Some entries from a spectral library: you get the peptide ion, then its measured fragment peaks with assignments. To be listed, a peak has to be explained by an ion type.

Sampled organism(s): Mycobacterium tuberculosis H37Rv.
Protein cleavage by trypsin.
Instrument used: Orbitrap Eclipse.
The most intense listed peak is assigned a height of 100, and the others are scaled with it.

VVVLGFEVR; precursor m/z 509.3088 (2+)
120.081 16.1 imm. F
158.091 3.1 y1-NH3
171.149 60.4 a2
175.119 13.1 y1
185.165 15.1 internal-VL-CO
199.144 52.2 b2
213.159 6.4 internal-VL
257.161 4.2 y2-NH3
274.188 15.9 y2
298.213 17.5 b3
403.231 4.9 y3
550.299 9.5 y4
607.322 77.7 y5
720.406 71.1 y6
819.475 100.0 y7
918.541 9.3 y8
Reliability: 99%